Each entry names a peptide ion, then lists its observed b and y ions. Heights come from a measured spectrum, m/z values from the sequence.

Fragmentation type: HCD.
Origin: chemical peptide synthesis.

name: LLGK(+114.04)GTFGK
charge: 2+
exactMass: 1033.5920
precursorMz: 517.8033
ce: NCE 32
mass: [147.113, 204.134, 227.175, 284.197, 351.203, 376.208, 404.719, 452.250, 461.261, 509.272, 526.335, 751.410, 808.431, 921.515]
rel_int: [26, 9, 17, 2, 7, 6, 7, 5, 15, 21, 3, 10, 100, 24]
ion: ["y1+", "y2+", "b2+", "b3+", "y3+", "y6++", "y7++", "y4+", "y8++", "y5+", "b4+", "y6+", "y7+", "y8+"]

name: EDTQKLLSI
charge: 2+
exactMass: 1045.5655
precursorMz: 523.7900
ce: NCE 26
mass: [132.102, 219.134, 245.077, 332.218, 346.124, 351.231, 401.755, 414.727, 445.302, 458.243, 459.269, 474.183, 573.397, 602.278, 701.456, 715.362, 802.503, 828.446, 915.478, 917.530]
rel_int: [35, 100, 10, 5, 2, 1, 8, 1, 2, 3, 7, 3, 17, 3, 8, 13, 12, 26, 11, 2]
ion: ["y1+", "y2+", "b2+", "y3+", "b3+", "y6++", "y7++", "b7++", "y4+", "b8++", "y8++", "b4+", "y5+", "b5+", "y6+", "b6+", "y7+", "b7+", "b8+", "y8+"]

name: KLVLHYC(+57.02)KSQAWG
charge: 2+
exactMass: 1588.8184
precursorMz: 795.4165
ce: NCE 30
mass: [242.186, 262.119, 333.156, 341.255, 454.339, 461.214, 521.797, 565.313, 568.751, 591.398, 629.342, 664.861, 674.827, 676.341, 731.369, 754.461, 757.900, 836.372, 914.492, 999.435, 1042.587, 1129.619, 1136.494, 1249.578, 1257.677, 1328.714, 1348.647]
rel_int: [18, 35, 9, 42, 42, 7, 9, 12, 12, 63, 28, 100, 12, 13, 18, 38, 65, 19, 25, 31, 21, 7, 37, 18, 11, 19, 7]
ion: ["b2+", "y2+", "y3+", "b3+", "b4+", "y4+", "b8++", "b9++", "y9++", "b5+", "b10++", "b11++", "y11++", "y6+", "y12++", "b6+", "b12++", "y7+", "b7+", "y8+", "b8+", "b9+", "y9+", "y10+", "b10+", "b11+", "y11+"]

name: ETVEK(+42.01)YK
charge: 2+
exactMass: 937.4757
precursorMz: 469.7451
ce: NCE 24
mass: [147.113, 231.098, 310.176, 354.700, 405.224, 480.282, 609.324, 708.393, 809.440]
rel_int: [20, 11, 48, 38, 4, 77, 100, 50, 5]
ion: ["y1+", "b2+", "y2+", "y5++", "y6++", "y3+", "y4+", "y5+", "y6+"]

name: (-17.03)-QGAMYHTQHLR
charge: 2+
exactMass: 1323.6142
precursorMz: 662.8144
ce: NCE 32
mass: [175.119, 240.098, 288.203, 371.138, 396.217, 425.262, 477.749, 519.217, 543.269, 553.320, 578.788, 654.368, 671.261, 772.308, 791.427, 900.367, 954.490, 1037.426, 1085.531, 1150.510]
rel_int: [54, 3, 26, 38, 52, 35, 27, 3, 15, 43, 5, 93, 29, 16, 100, 13, 32, 11, 3, 9]
ion: ["y1+", "b3+", "y2+", "b4+", "y6++", "y3+", "y7++", "b9++", "y8++", "y4+", "y9++", "y5+", "b6+", "b7+", "y6+", "b8+", "y7+", "b9+", "y8+", "b10+"]

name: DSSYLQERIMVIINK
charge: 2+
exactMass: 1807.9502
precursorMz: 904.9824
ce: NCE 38
mass: [147.113, 203.066, 261.156, 290.098, 374.240, 453.162, 487.324, 490.228, 694.304, 979.448, 1092.532, 1115.661, 1223.573, 1243.719, 1322.641, 1356.803, 1435.725, 1548.809]
rel_int: [61, 14, 100, 12, 36, 16, 14, 25, 10, 37, 38, 13, 72, 11, 92, 9, 61, 13]
ion: ["y1+", "b2+", "y2+", "b3+", "y3+", "b4+", "y4+", "b8++", "b6+", "b8+", "b9+", "y9+", "b10+", "y10+", "b11+", "y11+", "b12+", "b13+"]

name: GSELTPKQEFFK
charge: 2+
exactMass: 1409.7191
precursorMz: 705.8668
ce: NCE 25
mass: [145.061, 147.113, 274.103, 294.181, 387.187, 441.250, 462.253, 488.235, 512.777, 559.280, 569.319, 570.292, 632.814, 633.840, 677.356, 698.351, 826.446, 841.441, 923.499, 970.484, 1024.546, 1117.552, 1137.630, 1264.621, 1266.673]
rel_int: [5, 19, 33, 19, 19, 12, 12, 33, 18, 3, 18, 5, 2, 15, 5, 7, 4, 2, 100, 9, 35, 11, 7, 8, 1]
ion: ["b2+", "y1+", "b3+", "y2+", "b4+", "y3+", "y7++", "b5+", "y8++", "b10++", "y9++", "y4+", "b11++", "y10++", "y11++", "y5+", "y6+", "b8+", "y7+", "b9+", "y8+", "b10+", "y9+", "b11+", "y10+"]

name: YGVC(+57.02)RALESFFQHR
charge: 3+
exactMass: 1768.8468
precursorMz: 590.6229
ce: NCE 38
mass: [156.593, 175.119, 221.092, 294.156, 312.178, 318.650, 320.160, 354.168, 367.690, 411.206, 440.236, 475.232, 475.728, 587.305, 636.292, 645.839, 707.329, 725.854, 734.373, 775.388, 803.899, 820.413, 821.405, 949.456, 950.448, 1036.488, 1063.532, 1134.569, 1183.556]
rel_int: [1, 45, 19, 7, 19, 2, 2, 1, 4, 4, 27, 1, 1, 50, 8, 5, 8, 31, 20, 23, 100, 9, 38, 10, 22, 8, 5, 9, 3]
ion: ["y2++", "y1+", "b2+", "y4++", "y2+", "b5++", "b3+", "b6++", "y5++", "y6++", "y3+", "b8++", "y7++", "y4+", "b5+", "y10++", "b6+", "y11++", "y5+", "y12++", "y13++", "b7+", "y6+", "b8+", "y7+", "b9+", "y8+", "y9+", "b10+"]

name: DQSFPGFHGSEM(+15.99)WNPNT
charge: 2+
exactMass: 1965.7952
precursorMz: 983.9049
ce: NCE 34
mass: [120.066, 234.108, 244.093, 331.125, 331.161, 445.204, 478.193, 779.336, 916.395, 973.416, 1060.448, 1189.491, 1336.526]
rel_int: [1, 22, 40, 18, 100, 5, 1, 2, 6, 2, 2, 5, 2]
ion: ["y1+", "y2+", "b2+", "b3+", "y3+", "y4+", "b4+", "b7+", "b8+", "b9+", "b10+", "b11+", "b12+"]